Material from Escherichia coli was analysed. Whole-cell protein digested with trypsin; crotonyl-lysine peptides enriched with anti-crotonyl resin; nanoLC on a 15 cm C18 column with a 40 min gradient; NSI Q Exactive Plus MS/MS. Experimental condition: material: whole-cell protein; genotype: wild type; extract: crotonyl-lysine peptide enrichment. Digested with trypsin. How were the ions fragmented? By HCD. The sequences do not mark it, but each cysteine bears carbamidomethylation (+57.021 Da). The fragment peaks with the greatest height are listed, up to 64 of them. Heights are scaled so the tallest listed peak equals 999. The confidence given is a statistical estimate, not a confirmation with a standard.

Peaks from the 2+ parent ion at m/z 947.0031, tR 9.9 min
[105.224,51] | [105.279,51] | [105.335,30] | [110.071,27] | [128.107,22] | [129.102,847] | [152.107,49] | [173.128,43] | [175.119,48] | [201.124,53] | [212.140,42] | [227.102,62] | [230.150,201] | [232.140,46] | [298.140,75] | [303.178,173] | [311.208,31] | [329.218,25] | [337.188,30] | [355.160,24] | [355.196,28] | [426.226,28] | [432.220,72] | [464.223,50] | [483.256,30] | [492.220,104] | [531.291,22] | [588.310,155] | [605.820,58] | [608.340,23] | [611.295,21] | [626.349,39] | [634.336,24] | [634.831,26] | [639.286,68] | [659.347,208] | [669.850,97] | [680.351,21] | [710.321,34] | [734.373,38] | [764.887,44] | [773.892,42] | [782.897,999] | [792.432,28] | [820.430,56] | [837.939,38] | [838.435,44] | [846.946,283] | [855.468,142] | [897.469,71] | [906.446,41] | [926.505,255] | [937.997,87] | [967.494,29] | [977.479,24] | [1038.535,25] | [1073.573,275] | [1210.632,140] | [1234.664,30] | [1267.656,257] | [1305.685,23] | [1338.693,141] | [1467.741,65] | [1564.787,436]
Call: VTKPEAGHFAK(cr)AGVEAGR (99%)
Mods: crotonylation on K11
Chemical formula: C84H133N25O25
Matched intensity: 79%
Bond coverage: 17 of 17
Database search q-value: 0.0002
Protein's organism: Escherichia coli
Stretches of unproven order: none
Fragment annotation:
[105.224,51] <none> | [105.279,51] <none> | [105.335,30] <none> | [110.071,27] <H immonium> | [128.107,22] <none> | [129.102,847] <none> | [152.107,49] <none> | [173.128,43] <a2> | [175.119,48] <y1> | [201.124,53] <b2> | [212.140,42] <internal TK-H2O> | [227.102,62] <internal PE> | [230.150,201] <internal TK> | [232.140,46] <y2> | [298.140,75] <internal PEA> | [303.178,173] <y3> | [311.208,31] <b3-H2O> | [329.218,25] <b3> | [337.188,30] <internal KPE-H2O> | [355.160,24] <internal PEAG> | [355.196,28] <internal KPE> | [426.226,28] <none> | [432.220,72] <y4> | [464.223,50] <none> | [483.256,30] <none> | [492.220,104] <internal PEAGH> | [531.291,22] <y5> | [588.310,155] <y6> | [605.820,58] <y11++> | [608.340,23] <b6-H2O> | [611.295,21] <none> | [626.349,39] <b6> | [634.336,24] <y12++> | [634.831,26] <none> | [639.286,68] <internal PEAGHF> | [659.347,208] <y7> | [669.850,97] <y13++> | [680.351,21] <none> | [710.321,34] <none> | [734.373,38] <y14++> | [764.887,44] <none> | [773.892,42] <y15-H2O++> | [782.897,999] <y15++> | [792.432,28] <a8> | [820.430,56] <b8> | [837.939,38] <y16-H2O++> | [838.435,44] <y8-NH3> | [846.946,283] <y16++> | [855.468,142] <y8> | [897.469,71] <y17++> | [906.446,41] <none> | [926.505,255] <y9> | [937.997,87] <precursor-H2O++> | [967.494,29] <b9> | [977.479,24] <none> | [1038.535,25] <b10> | [1073.573,275] <y10> | [1210.632,140] <y11> | [1234.664,30] <b11> | [1267.656,257] <y12> | [1305.685,23] <b12> | [1338.693,141] <y13> | [1467.741,65] <y14> | [1564.787,436] <y15>